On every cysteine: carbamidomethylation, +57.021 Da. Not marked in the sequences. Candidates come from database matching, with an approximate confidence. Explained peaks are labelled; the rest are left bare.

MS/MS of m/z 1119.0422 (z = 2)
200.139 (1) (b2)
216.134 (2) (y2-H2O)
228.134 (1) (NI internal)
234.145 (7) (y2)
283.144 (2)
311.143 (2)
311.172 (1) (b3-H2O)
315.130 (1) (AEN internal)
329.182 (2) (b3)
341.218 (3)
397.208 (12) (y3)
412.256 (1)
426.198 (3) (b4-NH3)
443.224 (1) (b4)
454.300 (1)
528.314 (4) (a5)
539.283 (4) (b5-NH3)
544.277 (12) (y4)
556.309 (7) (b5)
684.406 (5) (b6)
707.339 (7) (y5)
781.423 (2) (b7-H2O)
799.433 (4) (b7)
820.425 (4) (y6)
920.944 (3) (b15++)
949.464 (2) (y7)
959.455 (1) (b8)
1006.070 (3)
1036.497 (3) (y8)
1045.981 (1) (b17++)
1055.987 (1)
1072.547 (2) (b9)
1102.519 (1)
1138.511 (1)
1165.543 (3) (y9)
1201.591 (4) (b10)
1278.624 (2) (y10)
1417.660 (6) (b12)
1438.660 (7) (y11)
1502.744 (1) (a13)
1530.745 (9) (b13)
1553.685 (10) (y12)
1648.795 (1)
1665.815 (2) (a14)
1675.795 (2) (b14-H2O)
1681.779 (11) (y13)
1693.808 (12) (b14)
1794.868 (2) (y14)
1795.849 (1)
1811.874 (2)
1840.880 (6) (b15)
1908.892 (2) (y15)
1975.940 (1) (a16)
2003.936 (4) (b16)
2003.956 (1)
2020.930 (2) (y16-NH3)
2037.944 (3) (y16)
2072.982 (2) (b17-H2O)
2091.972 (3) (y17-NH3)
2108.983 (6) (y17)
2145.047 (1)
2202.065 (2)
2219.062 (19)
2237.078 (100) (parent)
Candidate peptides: {"KAENIKDCLESELYFYSK": 0.99}
PTMs: only the fixed ones | Error: -1.0 ppm | Matched intensity: 87% | Bond coverage: 17 of 17 | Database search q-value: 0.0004 | Species: Nematostella vectensis | Precursor neutral mass: 2236.070 Da | Order taken from the database: none

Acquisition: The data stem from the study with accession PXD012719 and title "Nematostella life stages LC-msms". The material is from Nematostella vectensis. The digesting enzyme was trypsin. The measurements were made on Q Exactive. Processing: isotope clusters collapsed and converted to charge 1; other peaks left as measured.